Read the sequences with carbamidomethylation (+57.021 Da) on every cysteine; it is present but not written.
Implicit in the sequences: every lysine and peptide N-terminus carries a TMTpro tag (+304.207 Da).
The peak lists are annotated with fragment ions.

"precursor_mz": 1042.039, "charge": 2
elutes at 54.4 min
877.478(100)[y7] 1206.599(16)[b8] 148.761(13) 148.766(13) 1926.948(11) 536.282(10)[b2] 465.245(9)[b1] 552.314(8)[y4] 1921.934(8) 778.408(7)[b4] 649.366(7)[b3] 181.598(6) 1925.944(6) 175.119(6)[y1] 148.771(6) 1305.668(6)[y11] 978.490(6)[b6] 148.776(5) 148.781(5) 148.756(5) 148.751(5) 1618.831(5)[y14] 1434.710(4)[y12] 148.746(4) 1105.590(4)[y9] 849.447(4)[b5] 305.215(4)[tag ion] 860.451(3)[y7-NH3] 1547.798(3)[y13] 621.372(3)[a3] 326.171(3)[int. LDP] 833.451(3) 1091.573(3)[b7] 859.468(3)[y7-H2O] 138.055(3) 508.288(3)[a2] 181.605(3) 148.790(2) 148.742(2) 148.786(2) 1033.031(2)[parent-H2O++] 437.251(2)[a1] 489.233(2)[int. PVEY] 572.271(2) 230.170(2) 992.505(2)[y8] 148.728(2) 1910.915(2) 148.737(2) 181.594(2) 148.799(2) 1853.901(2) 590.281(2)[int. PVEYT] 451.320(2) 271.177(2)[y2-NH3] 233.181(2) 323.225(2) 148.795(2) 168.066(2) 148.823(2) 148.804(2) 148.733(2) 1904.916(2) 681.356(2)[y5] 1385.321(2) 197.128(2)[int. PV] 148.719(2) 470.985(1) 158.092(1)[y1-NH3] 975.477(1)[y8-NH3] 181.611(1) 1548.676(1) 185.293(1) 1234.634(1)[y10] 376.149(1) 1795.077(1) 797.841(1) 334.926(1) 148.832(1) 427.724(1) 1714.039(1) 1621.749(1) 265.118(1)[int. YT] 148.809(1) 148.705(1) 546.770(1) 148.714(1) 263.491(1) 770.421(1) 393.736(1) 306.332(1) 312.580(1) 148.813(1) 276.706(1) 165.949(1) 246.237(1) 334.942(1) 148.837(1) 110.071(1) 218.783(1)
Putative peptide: CAIEAELDPVEYTLR, high
Modifications: only the fixed ones; Formula: C85[13C]7H148N20[15N]2O30S; Monoisotopic mass: 2082.0628 Da; Bond coverage: 11 of 14; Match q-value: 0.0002; Measured neutral mass: 2082.063 Da

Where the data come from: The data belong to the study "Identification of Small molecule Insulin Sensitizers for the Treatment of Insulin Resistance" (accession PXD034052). Sampled organism(s): Mus musculus. Sample details: multiplex: pooled TMTpro-16plex channels of mixed experimental conditions. Cleaved with trypsin. Precursors were fragmented using HCD; instrument: Orbitrap Eclipse.